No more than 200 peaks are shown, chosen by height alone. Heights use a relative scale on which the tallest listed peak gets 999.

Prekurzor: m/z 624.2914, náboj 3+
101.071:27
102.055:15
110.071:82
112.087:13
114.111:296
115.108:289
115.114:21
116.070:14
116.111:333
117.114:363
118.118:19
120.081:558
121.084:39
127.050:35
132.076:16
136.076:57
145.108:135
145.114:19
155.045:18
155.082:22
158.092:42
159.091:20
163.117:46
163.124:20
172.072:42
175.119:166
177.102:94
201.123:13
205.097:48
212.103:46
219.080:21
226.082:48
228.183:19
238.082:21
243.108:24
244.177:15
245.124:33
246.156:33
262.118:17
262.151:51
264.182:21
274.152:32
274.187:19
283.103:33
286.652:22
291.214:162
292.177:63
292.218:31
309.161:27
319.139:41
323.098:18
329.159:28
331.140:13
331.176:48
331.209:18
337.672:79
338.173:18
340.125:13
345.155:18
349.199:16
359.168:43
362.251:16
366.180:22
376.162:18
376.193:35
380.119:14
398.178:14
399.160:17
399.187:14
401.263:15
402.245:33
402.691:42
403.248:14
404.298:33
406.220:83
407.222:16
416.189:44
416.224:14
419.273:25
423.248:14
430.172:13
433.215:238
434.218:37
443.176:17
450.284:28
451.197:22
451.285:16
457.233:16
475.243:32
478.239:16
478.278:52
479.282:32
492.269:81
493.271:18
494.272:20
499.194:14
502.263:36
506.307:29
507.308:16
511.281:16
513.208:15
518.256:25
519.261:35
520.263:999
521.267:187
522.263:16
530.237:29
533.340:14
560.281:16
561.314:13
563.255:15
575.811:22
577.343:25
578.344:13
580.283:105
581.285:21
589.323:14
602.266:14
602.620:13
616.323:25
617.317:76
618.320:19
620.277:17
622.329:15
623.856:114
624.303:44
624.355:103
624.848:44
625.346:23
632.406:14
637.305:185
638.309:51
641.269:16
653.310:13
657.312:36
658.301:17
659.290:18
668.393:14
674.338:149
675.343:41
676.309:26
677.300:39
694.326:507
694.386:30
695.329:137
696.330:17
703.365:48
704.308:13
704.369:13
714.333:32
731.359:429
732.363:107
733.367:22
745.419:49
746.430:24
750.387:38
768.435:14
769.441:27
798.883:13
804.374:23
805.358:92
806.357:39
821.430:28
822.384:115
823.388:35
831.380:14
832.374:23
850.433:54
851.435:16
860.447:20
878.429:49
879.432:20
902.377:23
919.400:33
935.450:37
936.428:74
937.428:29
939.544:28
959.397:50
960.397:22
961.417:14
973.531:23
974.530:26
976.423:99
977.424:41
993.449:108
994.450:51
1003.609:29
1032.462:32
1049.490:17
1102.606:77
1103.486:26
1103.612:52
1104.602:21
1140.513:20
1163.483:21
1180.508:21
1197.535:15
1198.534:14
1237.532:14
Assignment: (itraq4)-FGGNPGGFGNQGGFGNSR (almost certain)
PTMs: an iTRAQ 4-plex tag on the N-terminus | Elemental formula: C78[13C]3H115N26[15N]O25 | Precursor error: -5.6 ppm | Backbone bonds with an ion: 17 of 17 | Protein's organism: Mus musculus | Neutral mass: 1869.852 Da | Residues the ladder does not order: none
Fragment assignments: immonium Q 101.071; immonium R-NH3 112.087; reporter 114.111; reporter 115.108; reporter 115.114; reporter 116.111; reporter 117.114; reporter M+1 118.118; immonium F 120.081; immonium F M+1 121.084; whole tag 145.108; int(PG) 155.082; y1-NH3 158.092; int(GN) 172.072; y1 175.119; int(GF-CO) 177.102; int(GF) 205.097; int(NP) 212.103; int(NQ) 243.108; y2-NH3 245.124; int(GGF) 262.118; y2 262.151; a1 264.182; b1 292.177; int(FGN) 319.139; b2 349.199; y3-NH3 359.168; int(GFGN) 376.162; y3 376.193; y8-H2O++ 402.691; b3 406.220; b3 M+1 407.222; y4-NH3 416.189; y4 433.215; y4 M+1 434.218; a4 492.269; a4 M+1 493.271; b4 520.263; b4 M+1 521.267; int(PGGFGN) 530.237; y5-NH3 563.255; y5 580.283; y5 M+1 581.285; a5 589.323; b5 617.317; b5 M+1 618.320; y6-NH3 620.277; y6 637.305; y6 M+1 638.309; b6-NH3 657.312; b6 674.338; b6 M+1 675.343; y14++ 676.309; y7-NH3 677.300; y7 694.326; y7 M+1 695.329; y7 M+2 696.330; a7 703.365; a7 M+1 704.369; b7-NH3 714.333; b7 731.359; b7 M+1 732.363; b7 M+2 733.367; y8-H2O 804.374; y8-NH3 805.358; y8-NH3 M+1 806.357; y8 822.384; y8 M+1 823.388; a8 850.433; a8 M+1 851.435; b8 878.429; b8 M+1 879.432; y9-NH3 919.400; b9 935.450; y9 936.428; y9 M+1 937.428; y10-NH3 976.423; y10-NH3 M+1 977.424; y10 993.449; y10 M+1 994.450; b10-NH3 1032.462; b10 1049.490; y11 1140.513; y12-NH3 1180.508; y12 1197.535; y12 M+1 1198.534; y13-NH3 1237.532

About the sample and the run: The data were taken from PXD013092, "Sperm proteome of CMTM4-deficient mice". Organism(s): Mus musculus. The sample: material: sperm; itraq mix: Cmtm4 knockout and wild type. Enzyme used for proteolysis: trypsin. Instrument = Q Exactive.